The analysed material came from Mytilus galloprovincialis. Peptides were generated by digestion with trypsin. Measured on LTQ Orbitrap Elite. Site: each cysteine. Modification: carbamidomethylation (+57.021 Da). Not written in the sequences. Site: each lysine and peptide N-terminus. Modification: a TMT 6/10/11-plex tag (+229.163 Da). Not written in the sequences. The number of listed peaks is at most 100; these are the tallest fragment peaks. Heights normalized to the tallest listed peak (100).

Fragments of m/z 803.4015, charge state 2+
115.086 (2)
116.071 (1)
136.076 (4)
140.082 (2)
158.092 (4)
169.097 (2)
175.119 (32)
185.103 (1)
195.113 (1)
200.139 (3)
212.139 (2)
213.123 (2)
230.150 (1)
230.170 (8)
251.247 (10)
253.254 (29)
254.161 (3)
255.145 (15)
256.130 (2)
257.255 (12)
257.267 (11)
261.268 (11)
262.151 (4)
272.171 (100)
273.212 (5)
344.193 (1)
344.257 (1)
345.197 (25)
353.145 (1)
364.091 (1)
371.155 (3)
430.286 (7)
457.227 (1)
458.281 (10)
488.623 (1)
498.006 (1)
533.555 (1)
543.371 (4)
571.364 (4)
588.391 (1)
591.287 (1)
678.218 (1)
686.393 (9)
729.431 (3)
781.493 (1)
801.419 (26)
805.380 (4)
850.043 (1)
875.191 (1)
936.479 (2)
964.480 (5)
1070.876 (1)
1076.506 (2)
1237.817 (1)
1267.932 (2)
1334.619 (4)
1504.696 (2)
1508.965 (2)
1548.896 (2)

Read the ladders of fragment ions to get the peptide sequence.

Precursor m/z = 803.4015, charge = 2+, neutral mass = 1604.788 Da.

y ions: C-terminus first, starting mass water plus a proton (19.018):
y1 175.119: +156.101 = R
y2 272.171: +97.052 = P
y ion 805.380: +533.209 = residues not identified by this step
From: last y ion; to: whole peptide (MH+); difference: 800.42 = residues not identified by this step

Starting from a proton (1.007), the b series reads from the N-terminus:
b1 345.197: +344.190 = D with the terminal +229.16
b2 458.281: +113.084 = L/I
b3 571.364: +113.083 = L/I
b4 686.393: +115.029 = D
b5 801.419: +115.026 = D
b6 964.480: +163.061 = Y
b ion 1334.619: +370.139 = residues not identified by this step
The last b ion falls 253.17 short of MH+ minus water, which corresponds to a gap that may be P + R (this step gives no order)

Combined: DLLDDY<gap 370.139>PR. These steps give only the mass of each gap. Each L may be isoleucine.

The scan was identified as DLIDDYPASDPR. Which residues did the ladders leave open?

Gap 370.139 -> PASD (370.149)
Whole peptide: calculated 1604.789 Da, measured 1604.788.

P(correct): 0.99
Peak assignments: 175.119 = y1, 272.171 = y2, 805.380 = y7, 345.197 = b1, 458.281 = b2, 571.364 = b3, 686.393 = b4, 801.419 = b5, 964.480 = b6, 1334.619 = b10, 158.092 = y1-17, 254.161 = y2-18, 255.145 = y2-17, 430.286 = a2, 543.371 = a3, 169.097 = internal PA, 256.130 = internal PAS, 371.155 = internal PASD, 457.227 = internal LIDD, 136.076 = immonium Y, 230.170 = tag ion